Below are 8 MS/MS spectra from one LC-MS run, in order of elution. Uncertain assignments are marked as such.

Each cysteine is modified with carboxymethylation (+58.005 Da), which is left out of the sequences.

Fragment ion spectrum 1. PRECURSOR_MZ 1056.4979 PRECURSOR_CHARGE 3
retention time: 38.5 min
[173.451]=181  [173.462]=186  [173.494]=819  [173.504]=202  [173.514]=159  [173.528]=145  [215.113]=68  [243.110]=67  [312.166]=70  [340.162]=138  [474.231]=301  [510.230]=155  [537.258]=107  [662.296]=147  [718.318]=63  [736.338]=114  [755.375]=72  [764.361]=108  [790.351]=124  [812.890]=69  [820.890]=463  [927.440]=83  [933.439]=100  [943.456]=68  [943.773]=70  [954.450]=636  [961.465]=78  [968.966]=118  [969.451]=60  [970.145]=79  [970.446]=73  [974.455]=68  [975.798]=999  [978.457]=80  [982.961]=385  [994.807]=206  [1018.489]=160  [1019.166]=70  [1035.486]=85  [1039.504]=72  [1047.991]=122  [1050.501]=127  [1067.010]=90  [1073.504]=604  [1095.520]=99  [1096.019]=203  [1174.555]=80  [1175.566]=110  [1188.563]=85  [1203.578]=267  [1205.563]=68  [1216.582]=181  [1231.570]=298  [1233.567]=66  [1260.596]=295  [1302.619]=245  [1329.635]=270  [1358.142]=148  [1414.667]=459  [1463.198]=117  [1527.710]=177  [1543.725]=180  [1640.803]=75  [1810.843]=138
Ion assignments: 474.231 = y4+ | 662.296 = y6+ +GM | 790.351 = y7+ +Q | 1073.504 = y10+ +P[+15.9949]GL | 537.258 = y10++ | 1174.555 = y11+ +T | 1231.570 = y12+ +G | 1302.619 = y13+ +A | 1543.725 = y16+ +P[+15.9949]GA | 820.890 = y17++ +P | 1810.843 = y19+ +P[+15.9949]G | 954.450 = y20++ +P | 982.961 = y21++ +G | 1018.489 = y22++ +A | 1067.010 = y23++ +P | 1095.520 = y24++ +G | 1216.582 = y27++ +GGK | 1329.635 = y29++ +PE | 1358.142 = y30++ +G | 1414.667 = y31++ +P[+15.9949] | 1463.198 = y32++ +P | 994.807 = y33+++ +G | 243.110 = b4+ | 340.162 = b5+ +P | 510.230 = b7+ +P[+15.9949]G | 736.338 = b9+ +PE | 978.457 = b12+ +GGK | 1035.486 = b13+ +G | 1203.578 = b15+ +PA | 1260.596 = b16+ +G | 1527.710 = b19+ +PP[+15.9949]G | 764.361 = b19++ | 812.890 = b20++ +P | 933.439 = b23++ +P[+15.9949]GA | 968.966 = b24++ +A | 1047.991 = b26++ +GT | 974.455 = y21-NH3++ | 718.318 = b9-H2O+ | 1096.019 = b27-NH3++ | 215.113 = a4+ | 312.166 = a5+ | 1050.501 = prec-H2O+++ | 1175.566 = y11+ isotope
Rank 1: GGAGPP[+15.9949]GPEGGKGPAGPP[+15.9949]GPP[+15.9949]GAAGTP[+15.9949]GLQGMP[+15.9949]GER - 0.75

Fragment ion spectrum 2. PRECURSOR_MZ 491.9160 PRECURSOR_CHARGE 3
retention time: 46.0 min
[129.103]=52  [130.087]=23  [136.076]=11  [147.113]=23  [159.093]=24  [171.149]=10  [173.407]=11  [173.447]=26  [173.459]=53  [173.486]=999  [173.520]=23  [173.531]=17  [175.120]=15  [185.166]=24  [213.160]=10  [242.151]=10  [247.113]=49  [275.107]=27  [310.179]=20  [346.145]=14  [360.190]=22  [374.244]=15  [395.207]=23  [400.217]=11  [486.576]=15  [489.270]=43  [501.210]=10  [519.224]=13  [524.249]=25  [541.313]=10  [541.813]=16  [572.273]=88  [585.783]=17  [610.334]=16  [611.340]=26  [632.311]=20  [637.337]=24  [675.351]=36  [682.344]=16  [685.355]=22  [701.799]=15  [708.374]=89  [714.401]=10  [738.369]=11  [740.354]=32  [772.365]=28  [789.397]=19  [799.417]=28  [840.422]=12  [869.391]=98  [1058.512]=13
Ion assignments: 147.113 = y1+ +K | 374.244 = y3+ +NL | 489.270 = y4+ +N[+0.9840] | 675.351 = y5+ +W | 789.397 = y6+ +N | 395.207 = y6++ | 360.190 = b4+ | 572.273 = b6+ +PD | 685.355 = b7+ +L | 129.103 = y1-H2O+ | 130.087 = y1-NH3+ | 772.365 = y6-NH3+ | 159.093 = immonium W
Rank 1: KSSGPDLNWN[+0.9840]NLK - 0.95

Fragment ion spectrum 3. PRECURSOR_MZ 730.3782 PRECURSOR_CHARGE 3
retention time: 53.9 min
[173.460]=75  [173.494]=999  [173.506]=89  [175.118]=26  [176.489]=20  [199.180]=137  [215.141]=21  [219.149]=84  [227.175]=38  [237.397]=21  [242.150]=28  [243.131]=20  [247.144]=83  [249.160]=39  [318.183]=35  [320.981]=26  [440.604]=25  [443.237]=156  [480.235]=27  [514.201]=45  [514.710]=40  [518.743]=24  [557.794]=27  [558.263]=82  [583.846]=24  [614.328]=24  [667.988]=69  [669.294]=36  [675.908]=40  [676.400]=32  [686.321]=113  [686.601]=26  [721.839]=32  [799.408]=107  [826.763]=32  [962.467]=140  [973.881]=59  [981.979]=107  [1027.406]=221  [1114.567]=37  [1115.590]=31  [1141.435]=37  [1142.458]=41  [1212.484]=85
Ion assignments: 175.118 = y1+ +R | 443.237 = y4+ +GPN | 558.263 = y5+ +N[+0.9840] | 686.321 = y6+ +Q | 799.408 = y7+ +L | 962.467 = y8+ +Y | 981.979 = y17++ | 227.175 = b2+ +LI | 1114.567 = b10+ | 557.794 = b10++ | 614.328 = b11++ +I | 669.294 = y6-NH3+ | 199.180 = a2+
Rank 1: LISVDKEQSNIYLQN[+0.9840]GPNR - 0.90

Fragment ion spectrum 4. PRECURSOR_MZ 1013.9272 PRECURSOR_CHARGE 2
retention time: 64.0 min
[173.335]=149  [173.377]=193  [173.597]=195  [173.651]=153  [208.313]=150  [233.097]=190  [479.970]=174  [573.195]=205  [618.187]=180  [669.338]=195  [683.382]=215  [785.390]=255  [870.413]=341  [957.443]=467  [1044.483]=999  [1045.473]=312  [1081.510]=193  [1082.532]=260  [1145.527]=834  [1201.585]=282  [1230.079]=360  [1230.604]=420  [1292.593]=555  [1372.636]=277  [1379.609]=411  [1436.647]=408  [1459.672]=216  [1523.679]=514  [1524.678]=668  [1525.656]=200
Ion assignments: 669.338 = y5+ | 870.413 = y7+ +SN | 957.443 = y8+ +S | 1044.483 = y9+ +S | 1145.527 = y10+ +T | 1292.593 = y11+ +F | 1436.647 = y13+ +GS | 1523.679 = y14+ +S | 1459.672 = y14-CH4SO+ | 573.195 = b6-H2O+ | 233.097 = a2+ | 1524.678 = y14+ isotope
Rank 1: VCN[+0.9840]GASGSFTSSSNFM[+15.9949]SIR - 0.90

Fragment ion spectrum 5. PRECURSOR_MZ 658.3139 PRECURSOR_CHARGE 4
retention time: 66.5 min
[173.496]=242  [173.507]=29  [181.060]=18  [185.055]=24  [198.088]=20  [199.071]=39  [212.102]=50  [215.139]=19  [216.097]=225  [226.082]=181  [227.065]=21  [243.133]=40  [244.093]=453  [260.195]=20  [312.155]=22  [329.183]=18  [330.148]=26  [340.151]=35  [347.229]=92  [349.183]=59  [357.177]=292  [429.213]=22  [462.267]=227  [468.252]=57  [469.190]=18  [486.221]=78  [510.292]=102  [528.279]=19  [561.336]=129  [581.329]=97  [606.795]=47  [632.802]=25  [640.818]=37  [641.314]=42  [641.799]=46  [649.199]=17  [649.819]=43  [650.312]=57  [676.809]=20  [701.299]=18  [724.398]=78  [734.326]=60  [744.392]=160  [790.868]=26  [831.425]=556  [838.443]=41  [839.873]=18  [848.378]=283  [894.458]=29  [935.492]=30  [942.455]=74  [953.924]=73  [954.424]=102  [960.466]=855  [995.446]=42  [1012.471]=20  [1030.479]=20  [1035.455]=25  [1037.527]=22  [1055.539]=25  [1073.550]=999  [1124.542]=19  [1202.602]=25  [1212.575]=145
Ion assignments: nothing assigned
Rank 1: no confident match

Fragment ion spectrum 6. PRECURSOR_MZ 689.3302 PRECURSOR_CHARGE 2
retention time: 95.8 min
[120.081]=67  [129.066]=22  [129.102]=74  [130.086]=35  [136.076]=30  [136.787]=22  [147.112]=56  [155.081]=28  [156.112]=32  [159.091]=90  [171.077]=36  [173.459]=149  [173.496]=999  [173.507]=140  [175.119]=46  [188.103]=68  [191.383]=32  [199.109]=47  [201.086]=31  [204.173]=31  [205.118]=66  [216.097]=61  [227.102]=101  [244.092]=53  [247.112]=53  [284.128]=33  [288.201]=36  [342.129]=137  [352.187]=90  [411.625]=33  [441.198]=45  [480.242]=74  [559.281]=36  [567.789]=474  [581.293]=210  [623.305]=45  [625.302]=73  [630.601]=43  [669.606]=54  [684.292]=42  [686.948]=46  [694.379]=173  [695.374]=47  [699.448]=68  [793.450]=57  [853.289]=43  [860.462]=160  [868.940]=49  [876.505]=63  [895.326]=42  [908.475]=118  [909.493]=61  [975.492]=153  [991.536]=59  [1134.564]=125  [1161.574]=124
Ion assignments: 175.119 = y1+ +R | 288.201 = y2+ +L | 699.448 = y6+ | 860.462 = y7+ +C | 975.492 = y8+ +D | 1161.574 = y9+ +W | 581.293 = y9++ | 216.097 = b2+ +NT | 623.305 = y10-NH3++ | 188.103 = a2+ | 159.091 = immonium W
Rank 1: NTWDCGLQILR picked at isotope +1 - 0.80; N[+0.9840]TWDCGLQILR - 0.10

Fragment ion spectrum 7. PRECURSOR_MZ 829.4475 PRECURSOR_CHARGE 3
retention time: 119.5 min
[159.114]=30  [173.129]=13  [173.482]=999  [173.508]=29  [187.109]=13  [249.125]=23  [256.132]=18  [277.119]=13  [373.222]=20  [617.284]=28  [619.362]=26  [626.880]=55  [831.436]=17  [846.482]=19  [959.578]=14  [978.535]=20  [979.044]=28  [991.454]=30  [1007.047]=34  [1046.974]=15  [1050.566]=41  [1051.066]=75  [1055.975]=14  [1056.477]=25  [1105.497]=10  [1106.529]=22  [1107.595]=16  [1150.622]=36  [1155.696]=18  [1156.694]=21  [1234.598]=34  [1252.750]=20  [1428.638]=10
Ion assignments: 373.222 = y3+ +PTR | 619.362 = y5+ +FV | 846.482 = y7+ +NI | 959.578 = y8+ +L | 1155.696 = y10+ +PV | 1252.750 = y11+ +P | 626.880 = y11++ | 978.535 = y17++ | 1007.047 = y18++ +G | 1050.566 = y19++ +S | 1150.622 = y21++ +SI | 187.109 = b2+ +SV | 1106.529 = b11+ | 1234.598 = b12+ +Q | 256.132 = b3-H2O+ | 159.114 = a2+ | 979.044 = y17++ isotope | 1051.066 = y19++ isotope | 1156.694 = y10+ isotope
Rank 1: SVSISGPVVEEQPPVLNIFVPTR with a sodium ion in place of a proton (+21.982 Da); the site is not settled - 0.90

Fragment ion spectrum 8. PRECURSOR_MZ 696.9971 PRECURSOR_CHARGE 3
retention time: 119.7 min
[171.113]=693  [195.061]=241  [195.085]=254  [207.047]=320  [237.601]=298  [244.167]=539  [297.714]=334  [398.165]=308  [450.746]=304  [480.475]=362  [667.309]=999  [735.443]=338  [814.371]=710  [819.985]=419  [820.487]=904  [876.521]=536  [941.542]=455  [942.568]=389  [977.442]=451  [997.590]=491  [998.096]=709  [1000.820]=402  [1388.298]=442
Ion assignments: 667.309 = y5+ | 814.371 = y6+ +F | 977.442 = y7+ +Y | 244.167 = a3+
Rank 1: SAILDSDEPLAYFYDDVR - 0.35; HGVFVGSAM[+15.9949]RSESTAAAEHK picked at isotope +1 - 0.05

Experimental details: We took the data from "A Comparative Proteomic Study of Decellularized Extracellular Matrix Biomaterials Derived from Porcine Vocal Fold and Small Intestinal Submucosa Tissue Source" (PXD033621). The analysed material came from Sus scrofa. Conditions of this sample: material: vocal fold; treatment: native (not decellularized). Proteins were subjected to digestion with trypsin. The measurements were made on Orbitrap Fusion.